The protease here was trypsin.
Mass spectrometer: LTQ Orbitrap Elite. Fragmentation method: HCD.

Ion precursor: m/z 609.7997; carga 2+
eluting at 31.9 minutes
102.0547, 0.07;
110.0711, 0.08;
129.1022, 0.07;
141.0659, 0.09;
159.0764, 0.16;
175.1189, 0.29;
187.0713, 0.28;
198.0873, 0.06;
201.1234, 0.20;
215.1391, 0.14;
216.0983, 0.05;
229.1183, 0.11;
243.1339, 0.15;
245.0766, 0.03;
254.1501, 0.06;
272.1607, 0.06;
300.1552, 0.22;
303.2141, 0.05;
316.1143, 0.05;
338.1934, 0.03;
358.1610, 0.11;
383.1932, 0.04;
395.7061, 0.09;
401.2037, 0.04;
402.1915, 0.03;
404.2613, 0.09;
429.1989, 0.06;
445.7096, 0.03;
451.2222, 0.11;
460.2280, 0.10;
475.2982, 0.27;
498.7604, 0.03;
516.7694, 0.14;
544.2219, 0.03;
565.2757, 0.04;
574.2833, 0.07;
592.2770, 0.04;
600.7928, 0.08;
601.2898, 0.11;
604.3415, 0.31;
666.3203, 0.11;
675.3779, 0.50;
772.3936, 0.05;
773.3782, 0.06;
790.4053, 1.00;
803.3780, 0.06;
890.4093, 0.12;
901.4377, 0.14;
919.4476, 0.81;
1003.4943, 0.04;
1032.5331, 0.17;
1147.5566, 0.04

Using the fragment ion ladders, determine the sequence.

The 2+ precursor at m/z 609.7997 corresponds to a neutral mass of 1217.585 Da.

With water plus a proton (19.018) as the starting point, the y ladder from the C-terminus reads:
y1 175.1189: +156.1011 = R
y2 303.2141: +128.0952 = K
y3 404.2613: +101.0472 = T
y4 475.2982: +71.0369 = A
y5 604.3415: +129.0433 = E
y6 675.3779: +71.0364 = A
y7 790.4053: +115.0274 = D
y8 919.4476: +129.0423 = E
y9 1032.5331: +113.0855 = L/I
y10 1147.5566: +115.0235 = D
Gap between the last y ion and the whole peptide (MH+): 71.04 = A

The b series goes from the N-terminus, and its starting value is a proton (1.007):
b(n) 187.0713: +186.0640 = a gap that could be W, or A + D, or E + G
b(n) 300.1552: +113.0839 = L/I
b(n) 429.1989: +129.0437 = E
b(n) 544.2219: +115.0230 = D

We match the spectrum to ADLEDAEATKR, calculated mass 1217.589 Da. Telling L from I takes more than these masses.

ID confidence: high, 99%
Ion assignments: 102.05: E immonium, 159.08: a2, 175.12: y1, 187.07: b2, 201.12: int. DL-CO, 215.14: int. LE-CO, 229.12: int. DL, 243.13: int. LE, 245.08: int. ED, 272.16: a3, 300.16: b3, 303.21: y2, 316.11: int. EDA, 338.19: y6++, 358.16: int. DLE, 395.71: y7++, 401.20: a4, 404.26: y3, 429.20: b4, 451.22: y8-H2O++, 460.23: y8++, 475.30: y4, 516.77: y9++, 544.22: b5, 565.28: y10-H2O++, 574.28: y10++, 600.79: precursor-H2O++, 601.29: precursor-NH3++, 604.34: y5, 675.38: y6, 772.39: y7-H2O, 773.38: y7-NH3, 790.41: y7, 901.44: y8-H2O, 919.45: y8, 1032.53: y9, 1147.56: y10